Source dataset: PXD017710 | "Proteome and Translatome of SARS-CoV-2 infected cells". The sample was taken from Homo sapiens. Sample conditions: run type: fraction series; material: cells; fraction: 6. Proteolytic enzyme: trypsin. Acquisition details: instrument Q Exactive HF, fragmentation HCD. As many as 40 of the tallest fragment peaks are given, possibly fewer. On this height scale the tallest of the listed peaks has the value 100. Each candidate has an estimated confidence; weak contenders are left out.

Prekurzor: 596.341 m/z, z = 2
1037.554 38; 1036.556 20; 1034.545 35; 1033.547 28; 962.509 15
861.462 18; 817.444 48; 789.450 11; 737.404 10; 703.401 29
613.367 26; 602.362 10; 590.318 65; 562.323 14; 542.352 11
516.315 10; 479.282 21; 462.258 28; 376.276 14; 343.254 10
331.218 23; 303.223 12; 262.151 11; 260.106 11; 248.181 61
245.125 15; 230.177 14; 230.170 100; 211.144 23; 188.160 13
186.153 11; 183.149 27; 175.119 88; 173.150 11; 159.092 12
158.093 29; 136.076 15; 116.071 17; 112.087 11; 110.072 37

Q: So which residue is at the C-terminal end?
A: It is arginine (R).

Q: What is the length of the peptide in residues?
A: 8 amino acid residues.

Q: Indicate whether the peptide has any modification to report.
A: Yes, modified as follows: a TMT 6/10/11-plex tag on the N-terminus.

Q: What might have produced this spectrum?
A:
* (tmt)-TMQLNLSR, 0.99

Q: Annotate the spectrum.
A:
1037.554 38 [none]; 1036.556 20 [none]; 1034.545 35 [none]; 1033.547 28 [none]; 962.509 15 [none]
861.462 18 [y7]; 817.444 48 [b5]; 789.450 11 [a5]; 737.404 10 [none]; 703.401 29 [b4]
613.367 26 [none]; 602.362 10 [y5]; 590.318 65 [b3]; 562.323 14 [a3]; 542.352 11 [none]
516.315 10 [none]; 479.282 21 [none]; 462.258 28 [b2]; 376.276 14 [none]; 343.254 10 [none]
331.218 23 [b1]; 303.223 12 [a1]; 262.151 11 [y2]; 260.106 11 [none]; 248.181 61 [none]
245.125 15 [y2-NH3]; 230.177 14 [none]; 230.170 100 [cleaved tag]; 211.144 23 [none]; 188.160 13 [none]
186.153 11 [none]; 183.149 27 [none]; 175.119 88 [y1]; 173.150 11 [none]; 159.092 12 [none]
158.093 29 [y1-NH3]; 136.076 15 [none]; 116.071 17 [none]; 112.087 11 [R-NH3 immonium]; 110.072 37 [none]

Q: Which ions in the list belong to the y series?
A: y1, y2, y5 and y7.

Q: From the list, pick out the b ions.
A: b1, b2, b3, b4 and b5.

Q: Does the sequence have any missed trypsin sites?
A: There are none.

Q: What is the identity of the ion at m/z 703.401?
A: The annotation at m/z 703.401 is b4, which stands for the first 4 residues (TMQL), charge 1+.